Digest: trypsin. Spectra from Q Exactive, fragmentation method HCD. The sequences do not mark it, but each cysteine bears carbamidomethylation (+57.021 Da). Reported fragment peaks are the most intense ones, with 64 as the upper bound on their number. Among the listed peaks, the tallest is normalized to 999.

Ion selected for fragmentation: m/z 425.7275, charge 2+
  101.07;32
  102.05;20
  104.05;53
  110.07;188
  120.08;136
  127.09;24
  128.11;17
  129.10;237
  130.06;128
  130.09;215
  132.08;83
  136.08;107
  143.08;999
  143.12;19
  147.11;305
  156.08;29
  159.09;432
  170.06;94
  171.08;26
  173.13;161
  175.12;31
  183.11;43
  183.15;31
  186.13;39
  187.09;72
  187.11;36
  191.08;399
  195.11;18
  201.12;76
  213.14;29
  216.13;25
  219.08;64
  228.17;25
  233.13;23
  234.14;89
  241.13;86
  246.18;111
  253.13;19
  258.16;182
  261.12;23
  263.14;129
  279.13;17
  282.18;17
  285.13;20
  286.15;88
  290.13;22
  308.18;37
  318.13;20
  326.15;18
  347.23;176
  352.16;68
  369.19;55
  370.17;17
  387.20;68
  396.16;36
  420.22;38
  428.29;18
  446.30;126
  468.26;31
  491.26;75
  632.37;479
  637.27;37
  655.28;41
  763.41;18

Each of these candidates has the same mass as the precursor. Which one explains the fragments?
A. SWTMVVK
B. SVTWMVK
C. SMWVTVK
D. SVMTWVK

Select C (SMWVTVK). How many b and y ions does each candidate match? 3 for A, 4 for B, 7 for C and 4 for D.

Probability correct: 99%
Ion assignments:
147.11: y1
246.18: y2
347.23: y3
446.30: y4
632.37: y5
763.41: y6
219.08: b2
129.10: y1-H2O
130.09: y1-NH3
228.17: y2-H2O
428.29: y4-H2O
308.18: y5-NH3^2
191.08: a2
369.19: int. WVT-H2O
387.20: int. WVT
104.05: Imm-M
159.09: Imm-W